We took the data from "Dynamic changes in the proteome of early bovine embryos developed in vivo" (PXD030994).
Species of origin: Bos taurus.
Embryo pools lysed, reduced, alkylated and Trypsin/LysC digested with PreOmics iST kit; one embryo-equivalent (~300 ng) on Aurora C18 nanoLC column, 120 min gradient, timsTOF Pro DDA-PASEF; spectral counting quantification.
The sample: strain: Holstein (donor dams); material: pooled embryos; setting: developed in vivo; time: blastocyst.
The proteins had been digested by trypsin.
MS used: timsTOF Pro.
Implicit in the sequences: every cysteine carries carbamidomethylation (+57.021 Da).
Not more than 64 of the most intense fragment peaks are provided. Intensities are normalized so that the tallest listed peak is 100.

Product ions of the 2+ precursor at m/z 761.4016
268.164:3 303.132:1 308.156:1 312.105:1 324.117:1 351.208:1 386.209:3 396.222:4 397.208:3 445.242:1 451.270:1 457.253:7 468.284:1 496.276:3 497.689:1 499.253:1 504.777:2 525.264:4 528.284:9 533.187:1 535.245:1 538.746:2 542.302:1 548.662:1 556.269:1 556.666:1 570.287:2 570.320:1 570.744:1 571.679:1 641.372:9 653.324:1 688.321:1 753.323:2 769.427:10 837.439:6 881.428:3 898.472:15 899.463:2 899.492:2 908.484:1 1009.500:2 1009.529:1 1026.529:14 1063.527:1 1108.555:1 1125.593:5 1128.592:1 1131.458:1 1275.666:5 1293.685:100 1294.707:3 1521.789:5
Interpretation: EVPAVQEQLAAGGPR (99%)
Modifications: none | Calculated mass: 1520.7947 Da | Precursor mass error: -4.0 ppm | Bonds covered: 9 of 14 | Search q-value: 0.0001 | From protein: Fibulin-2 (FBLN2, E1BEB4) | Location: 277-291 | Neutral mass: 1520.789 Da
What each peak is: 268.164 (internal VPA) | 308.156 (b3-H2O) | 386.209 (y4) | 396.222 (internal PAVQ) | 397.208 (b4) | 457.253 (y5) | 496.276 (b5) | 499.253 (internal QEQL) | 525.264 (internal PAVQE) | 528.284 (y6) | 641.372 (y7) | 653.324 (internal PAVQEQ) | 769.427 (y8) | 881.428 (b8) | 898.472 (y9) | 1009.500 (y10-NH3) | 1026.529 (y10) | 1108.555 (y11-NH3) | 1125.593 (y11) | 1275.666 (y13-H2O) | 1293.685 (y13) | 1521.789 (precursor)